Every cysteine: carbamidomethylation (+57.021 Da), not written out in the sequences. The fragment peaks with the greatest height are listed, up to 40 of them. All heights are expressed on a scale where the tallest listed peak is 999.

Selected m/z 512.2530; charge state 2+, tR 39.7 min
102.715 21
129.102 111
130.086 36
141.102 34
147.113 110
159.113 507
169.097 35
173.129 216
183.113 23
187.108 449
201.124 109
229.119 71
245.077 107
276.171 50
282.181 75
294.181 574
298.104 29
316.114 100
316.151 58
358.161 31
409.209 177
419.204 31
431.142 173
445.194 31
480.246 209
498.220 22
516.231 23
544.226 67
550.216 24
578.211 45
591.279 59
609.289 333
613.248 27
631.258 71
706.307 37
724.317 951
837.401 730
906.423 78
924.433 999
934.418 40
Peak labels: y1 +K = 147.113; y2 +F = 294.181; y3 +D = 409.209; y4 +A = 480.246; y5 +E = 609.289; y6 +D = 724.317; y7 +I = 837.401; y7²⁺ = 419.204; y8 +S = 924.433; b2 +VS = 187.108; y1-H2O = 129.102; y1-NH3 = 130.086; y2-H2O = 276.171; y5-H2O = 591.279; y6-H2O = 706.307; y8-H2O = 906.423; b2-H2O = 169.097; b3-H2O = 282.181; a2 = 159.113; SI-CO internal = 173.129; SI-H2O internal = 183.113; SI internal = 201.124; ID internal = 229.119; DE internal = 245.077; DEA-H2O internal = 298.104; DEA internal = 316.114; SID internal = 316.151; IDE internal = 358.161; DEAD internal = 431.142; SIDE internal = 445.194
Best match: VSIDEADFK
Confidence: 99%
PTMs: none | Molecular formula: C45H70N10O17 | Calculated mass: 1022.4920 Da | Matched intensity: 95% | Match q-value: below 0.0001 | From protein: 2,3,4,5-tetrahydropyridine-2,6-dicarboxylate N-succinyltransferase (dapD, A0AA86E3B5) | Position in protein: 5-13 | Neutral mass: 1022.491 Da

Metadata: The study's record names Sulfurospirillum multivorans and Sulfurospirillum cavolei NBRC 109482. Sample details: material: cells; extract: crude extract, short SDS gel cleanup. The enzyme used for digestion was trypsin. Instrument: Orbitrap Fusion (fragmentation by HCD).